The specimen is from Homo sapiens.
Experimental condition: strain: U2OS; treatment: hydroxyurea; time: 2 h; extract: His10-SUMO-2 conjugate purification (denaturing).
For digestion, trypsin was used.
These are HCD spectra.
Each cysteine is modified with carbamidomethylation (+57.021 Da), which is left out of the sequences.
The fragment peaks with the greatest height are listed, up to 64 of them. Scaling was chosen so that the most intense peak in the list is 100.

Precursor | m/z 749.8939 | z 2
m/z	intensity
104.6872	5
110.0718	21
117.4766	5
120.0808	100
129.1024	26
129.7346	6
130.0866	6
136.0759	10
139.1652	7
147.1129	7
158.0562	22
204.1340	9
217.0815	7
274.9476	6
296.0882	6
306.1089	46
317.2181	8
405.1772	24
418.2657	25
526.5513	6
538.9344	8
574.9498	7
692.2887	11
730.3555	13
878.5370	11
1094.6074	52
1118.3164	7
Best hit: [+43.0058]-DFVSEAYLITLGK (50%) / [+43.0058]-DFVSEAYLLTLGK (50%)
The sequence fits with Ile and with Leu.
Identified fragments, assuming the first: 120.0808 [F immonium], 129.1024 [y1-H2O], 130.0866 [y1-NH3], 136.0759 [Y immonium], 147.1129 [y1], 204.1340 [y2], 217.0815 [internal SE], 306.1089 [b2], 317.2181 [y3], 405.1772 [b3], 418.2657 [y4], 692.2887 [b6], 878.5370 [y8], 1094.6074 [y10]